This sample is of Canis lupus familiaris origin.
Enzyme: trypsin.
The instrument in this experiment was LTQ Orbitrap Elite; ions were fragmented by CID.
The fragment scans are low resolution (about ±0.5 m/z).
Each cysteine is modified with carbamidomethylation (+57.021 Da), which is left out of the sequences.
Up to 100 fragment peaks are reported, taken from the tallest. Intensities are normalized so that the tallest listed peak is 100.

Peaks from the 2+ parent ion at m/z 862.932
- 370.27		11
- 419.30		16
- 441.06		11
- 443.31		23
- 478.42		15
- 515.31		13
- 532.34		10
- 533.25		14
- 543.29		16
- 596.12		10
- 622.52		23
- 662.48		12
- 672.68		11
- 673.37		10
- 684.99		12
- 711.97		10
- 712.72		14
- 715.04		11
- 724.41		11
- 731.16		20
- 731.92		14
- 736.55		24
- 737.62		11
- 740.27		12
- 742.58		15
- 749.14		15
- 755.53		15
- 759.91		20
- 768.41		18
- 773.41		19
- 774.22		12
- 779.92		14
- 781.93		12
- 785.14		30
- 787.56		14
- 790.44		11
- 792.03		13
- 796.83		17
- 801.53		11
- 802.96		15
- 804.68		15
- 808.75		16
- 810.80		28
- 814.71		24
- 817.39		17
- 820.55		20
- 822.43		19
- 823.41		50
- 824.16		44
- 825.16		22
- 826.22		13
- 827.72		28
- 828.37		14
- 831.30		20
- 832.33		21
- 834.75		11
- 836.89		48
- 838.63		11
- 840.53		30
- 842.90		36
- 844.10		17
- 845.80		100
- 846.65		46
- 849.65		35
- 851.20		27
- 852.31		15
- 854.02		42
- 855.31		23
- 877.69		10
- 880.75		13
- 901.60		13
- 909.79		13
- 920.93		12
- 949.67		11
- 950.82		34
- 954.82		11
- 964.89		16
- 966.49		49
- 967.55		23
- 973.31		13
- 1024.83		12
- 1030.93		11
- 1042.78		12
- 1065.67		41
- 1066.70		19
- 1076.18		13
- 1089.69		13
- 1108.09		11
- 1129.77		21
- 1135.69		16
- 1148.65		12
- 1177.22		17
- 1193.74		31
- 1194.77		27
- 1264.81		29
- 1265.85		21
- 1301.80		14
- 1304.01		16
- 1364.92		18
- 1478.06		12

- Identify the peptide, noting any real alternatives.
  IFTVAQVDDNSIQM[Oxidation]K [0.98]

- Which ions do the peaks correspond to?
  * 532.34 = b5
* 622.52 = y5
* 736.55 = y6
* 737.62 = y6 isotope
* 742.58 = b7-NH3
* 854.02 = parent-H2O^2+
* 966.49 = y8
* 967.55 = y8 isotope
* 1065.67 = y9
* 1066.70 = y9 isotope
* 1193.74 = y10
* 1194.77 = y10 isotope
* 1264.81 = y11
* 1265.85 = y11 isotope

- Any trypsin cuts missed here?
  No, none.